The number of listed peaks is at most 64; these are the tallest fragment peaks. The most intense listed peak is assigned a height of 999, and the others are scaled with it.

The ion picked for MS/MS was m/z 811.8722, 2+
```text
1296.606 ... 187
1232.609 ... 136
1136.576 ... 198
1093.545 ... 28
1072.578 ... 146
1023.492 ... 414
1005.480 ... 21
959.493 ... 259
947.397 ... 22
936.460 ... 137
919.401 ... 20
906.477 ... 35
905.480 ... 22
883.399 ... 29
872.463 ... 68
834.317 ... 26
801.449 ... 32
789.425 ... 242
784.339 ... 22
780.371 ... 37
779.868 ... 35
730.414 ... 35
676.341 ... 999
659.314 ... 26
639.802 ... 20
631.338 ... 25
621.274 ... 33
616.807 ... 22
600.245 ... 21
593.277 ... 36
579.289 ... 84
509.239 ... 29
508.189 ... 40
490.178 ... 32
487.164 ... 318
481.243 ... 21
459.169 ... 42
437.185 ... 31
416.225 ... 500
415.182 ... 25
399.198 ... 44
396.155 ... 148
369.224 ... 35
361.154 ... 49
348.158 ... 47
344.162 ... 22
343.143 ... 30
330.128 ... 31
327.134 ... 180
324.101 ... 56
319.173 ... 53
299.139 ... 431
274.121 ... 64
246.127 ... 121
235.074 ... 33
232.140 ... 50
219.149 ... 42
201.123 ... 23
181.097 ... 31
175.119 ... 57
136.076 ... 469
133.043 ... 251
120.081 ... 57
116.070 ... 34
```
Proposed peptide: YYC(cam)LSM(ox)LPYPSGR (near certain)
Modified residues: carbamidomethylation on C3 and oxidation on M6
Elemental formula: C73H107N17O21S2
Calculated monoisotopic mass: 1621.7269 Da
Precursor error: +1.8 ppm
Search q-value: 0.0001
Order taken from the database: none
Fragment matches:
ion	m/z
y1	175.12
y2	232.14
y3	319.17
y4	416.23
y5	579.29
y6	676.34
y7	789.43
y8	936.46
y9	1023.49
y10	1136.58
y11	1296.61
b2	327.13
b3	487.16
b4	600.25
b6	834.32
b7	947.40
y4-NH3	399.20
y6-NH3	659.31
y8-CH4SO	872.46
y9-CH4SO	959.49
y9-H2O	1005.48
y10-CH4SO	1072.58
y11-CH4SO	1232.61
y11-H2O^2	639.80
b7-CH4SO	883.40
a2	299.14
a3	459.17
a7	919.40
p-CH4SO^2	779.87
LS internal	201.12
SM(ox) internal	235.07
C(cam)L-CO internal	246.13
C(cam)L internal	274.12
YC(cam) internal	324.10
C(cam)LS-H2O internal	343.14
LSM(ox) internal	348.16
C(cam)LS internal	361.15
YC(cam)L internal	437.19
C(cam)LSM(ox) internal	508.19
imm. C(cam)	133.04
imm. Y	136.08
p-CH4SO^2 iso1	780.37

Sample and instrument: The proteins had been digested by trypsin. Spectra were recorded on Orbitrap Exploris 480 using HCD fragmentation.